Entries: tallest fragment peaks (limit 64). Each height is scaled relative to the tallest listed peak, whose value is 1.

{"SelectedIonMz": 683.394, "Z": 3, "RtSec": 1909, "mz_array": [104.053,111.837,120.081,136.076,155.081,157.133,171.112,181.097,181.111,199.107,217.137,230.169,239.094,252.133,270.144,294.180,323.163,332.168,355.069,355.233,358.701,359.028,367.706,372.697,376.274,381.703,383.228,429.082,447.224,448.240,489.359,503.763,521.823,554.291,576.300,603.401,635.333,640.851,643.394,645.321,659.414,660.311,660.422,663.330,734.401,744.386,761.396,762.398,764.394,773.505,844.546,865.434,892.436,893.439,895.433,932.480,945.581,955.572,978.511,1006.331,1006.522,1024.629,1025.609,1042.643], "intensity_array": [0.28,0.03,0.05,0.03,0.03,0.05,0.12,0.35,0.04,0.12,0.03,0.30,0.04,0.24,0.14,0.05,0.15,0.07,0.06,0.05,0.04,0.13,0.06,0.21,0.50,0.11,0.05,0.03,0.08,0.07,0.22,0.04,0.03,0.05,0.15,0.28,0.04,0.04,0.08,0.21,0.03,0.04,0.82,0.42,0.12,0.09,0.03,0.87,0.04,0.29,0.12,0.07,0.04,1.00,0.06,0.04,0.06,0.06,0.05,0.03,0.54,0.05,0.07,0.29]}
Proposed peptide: [TMT6plex]-SMQSVMLPTALGNLK[TMT6plex] [0.99]
PTMs: a TMT 6/10/11-plex tag on the N-terminus and a TMT 6/10/11-plex tag on K15; Share of listed intensity explained: 81%; Bond coverage: 13 of 14; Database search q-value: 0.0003; Protein: Desmoglein 2 (DSG2, A0A8V0XGN8); Position in protein: 664-678; Organism: Gallus gallus; Observed mass: 2047.160 Da
Peak annotations: b6 at 893.44 | b5 at 762.40 | y4 at 660.42 | b7 at 1006.52 | y1 at 376.27 | b4 at 663.33 | int. PT-H2O at 181.10 | intact tag at 230.17 | y8 at 1042.64 | y5 at 773.51 | imm M at 104.05 | y3 at 603.40 | int. PTA-H2O at 252.13 | y2 at 489.36 | b4-H2O at 645.32 | b3 at 576.30 | int. PTA at 270.14 | int. LG at 171.11 | a5 at 734.40 | int. PT at 199.11 | y6 at 844.55 | b5-H2O at 744.39 | y4-NH3 at 643.39 | b2 at 448.24 | y8-NH3 at 1025.61 | y7 at 945.58 | int. LPTA at 383.23 | int. PTALGN at 554.29 | y8-H2O at 1024.63 | a4 at 635.33 | y8^2+ at 521.82

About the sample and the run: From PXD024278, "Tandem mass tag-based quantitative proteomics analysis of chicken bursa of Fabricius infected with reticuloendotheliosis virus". The sample analysed here came from Gallus gallus. The study examines how reticuloendotheliosis virus infection changes the proteome of the chicken bursa of Fabricius over time. Uninfected control chickens were compared with chickens 7, 14, 21 and 28 days after intraperitoneal infection, three chickens per group, using TMT labelling with all groups pooled in each multiplexed set. Conditions of this sample: strain: specific-pathogen-free chicken; material: bursa of Fabricius; fraction: 8. The proteins were cleaved with trypsin. For these measurements the instrument was Q Exactive Plus and fragmentation was done by HCD.